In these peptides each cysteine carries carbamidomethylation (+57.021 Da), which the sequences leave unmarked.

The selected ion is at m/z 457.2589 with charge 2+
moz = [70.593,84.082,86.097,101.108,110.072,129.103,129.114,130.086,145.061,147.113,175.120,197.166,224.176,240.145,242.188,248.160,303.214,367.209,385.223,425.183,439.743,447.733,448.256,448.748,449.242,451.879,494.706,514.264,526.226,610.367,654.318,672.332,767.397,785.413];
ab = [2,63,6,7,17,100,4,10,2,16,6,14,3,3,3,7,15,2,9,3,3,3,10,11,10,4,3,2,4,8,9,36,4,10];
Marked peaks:
  147.113 y1
  248.160 y2
  385.223 y3
  514.264 y4
  672.332 y6
  785.413 y7
  242.188 b2
  767.397 b7
  129.103 y1-H2O
  130.086 y1-NH3
  367.209 y3-H2O
  654.318 y6-H2O
  224.176 b2-H2O
  101.108 a1
  448.256 p-H2O++
  448.748 p-NH3++
  84.082 K-NH3 immonium
  86.097 L/I immonium
  110.072 H immonium
Peptide matches:
#1 KISAEHTK, 0.99
Modifications: none
Theoretical neutral mass: 912.5029 Da
Matched intensity: 80%
Bond coverage: 6 of 7
Neutral mass: 912.503 Da

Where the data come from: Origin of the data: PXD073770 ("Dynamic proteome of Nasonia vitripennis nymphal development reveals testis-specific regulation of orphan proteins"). The material is from Nasonia vitripennis. Tissues crushed in liquid nitrogen, lysed in PBS with 0.1% SDS and protease inhibitors; 15 µg short-run SDS-PAGE, single band in-gel reduced, alkylated, trypsin-digested; label-free nanoLC-MS/MS on Q Exactive HF. Protease used: trypsin. The data come from Q Exactive HF.